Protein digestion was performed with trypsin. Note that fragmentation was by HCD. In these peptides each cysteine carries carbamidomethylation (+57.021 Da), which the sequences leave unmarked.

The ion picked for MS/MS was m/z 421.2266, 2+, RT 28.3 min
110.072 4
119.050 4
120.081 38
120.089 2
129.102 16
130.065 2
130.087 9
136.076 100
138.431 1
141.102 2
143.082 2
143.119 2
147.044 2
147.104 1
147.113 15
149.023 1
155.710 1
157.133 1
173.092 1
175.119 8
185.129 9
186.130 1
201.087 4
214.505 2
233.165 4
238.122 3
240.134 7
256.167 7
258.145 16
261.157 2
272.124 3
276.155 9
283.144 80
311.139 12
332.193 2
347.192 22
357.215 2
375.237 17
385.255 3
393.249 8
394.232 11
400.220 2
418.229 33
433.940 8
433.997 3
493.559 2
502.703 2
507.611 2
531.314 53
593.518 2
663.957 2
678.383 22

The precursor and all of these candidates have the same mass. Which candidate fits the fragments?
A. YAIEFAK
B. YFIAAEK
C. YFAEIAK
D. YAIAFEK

Best fit: B

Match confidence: firm, 99%
Annotated peaks: y1 147.113, y2 276.155, y3 347.192, y4 418.229, y5 531.314, y6 678.383, b2 311.139, y1-18 129.102, y1-17 130.087, y2-18 258.145, y4-18 400.220, a2 283.144, int. AA 143.082, int. IA-28 157.133, int. AE-28 173.092, int. IA 185.129, int. AE 201.087, int. IAA 256.167, int. AAE 272.124, immonium F 120.081, immonium Y 136.076, int. IA+i 186.130